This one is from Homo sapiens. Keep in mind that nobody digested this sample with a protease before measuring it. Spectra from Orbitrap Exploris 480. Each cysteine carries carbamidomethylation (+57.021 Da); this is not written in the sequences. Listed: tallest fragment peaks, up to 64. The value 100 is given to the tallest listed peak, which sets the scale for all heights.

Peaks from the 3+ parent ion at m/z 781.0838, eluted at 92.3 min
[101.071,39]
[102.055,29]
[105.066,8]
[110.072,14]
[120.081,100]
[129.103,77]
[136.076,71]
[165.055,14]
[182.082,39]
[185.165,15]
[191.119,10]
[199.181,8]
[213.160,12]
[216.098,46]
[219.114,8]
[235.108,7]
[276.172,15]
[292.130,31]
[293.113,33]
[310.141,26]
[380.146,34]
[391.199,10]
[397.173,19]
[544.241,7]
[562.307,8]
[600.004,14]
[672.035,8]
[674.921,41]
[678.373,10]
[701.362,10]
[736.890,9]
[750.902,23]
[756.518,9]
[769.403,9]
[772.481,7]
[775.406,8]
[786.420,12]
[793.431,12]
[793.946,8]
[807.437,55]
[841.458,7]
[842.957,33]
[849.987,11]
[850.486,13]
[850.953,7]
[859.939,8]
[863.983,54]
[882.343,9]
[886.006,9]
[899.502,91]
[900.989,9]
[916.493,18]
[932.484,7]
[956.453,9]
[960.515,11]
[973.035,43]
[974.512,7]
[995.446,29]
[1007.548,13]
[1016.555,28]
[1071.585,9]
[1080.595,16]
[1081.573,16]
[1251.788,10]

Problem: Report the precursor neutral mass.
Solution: Using (m/z − 1.00728) × 3, the mass is 2340.230 Da.

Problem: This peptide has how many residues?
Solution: The peptide has 20 residues.

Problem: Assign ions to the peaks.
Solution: y1 +Y 182.082, y2 +Q 310.141, y3 +S 397.173, y4 +F 544.241, b2 +FK 276.172, b3 +D 391.199, b8 956.453, b12++ 701.362, b13++ +V 750.902, b14++ +L 807.437, b15++ +I 863.983, b16++ +A 899.502, b17++ +F 973.035, b18++ +S 1016.555, y2-H2O 292.130, y2-NH3 293.113, y3-NH3 380.146, b18-H2O++ 1007.548, b19-H2O++ 1071.585, precursor-NH3+++ 775.406, internal LV-CO 185.165, internal AF-CO 191.119, internal LV 213.160, internal SQ 216.098, internal AF 219.114, internal FS 235.108, immonium Q 101.071, immonium E 102.055, immonium H 110.072, immonium F 120.081, immonium Y 136.076

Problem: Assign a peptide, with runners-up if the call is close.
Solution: FKDLGEEHFKGLVLIAFSQY, firm

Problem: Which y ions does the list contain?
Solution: y1, y2, y3 and y4.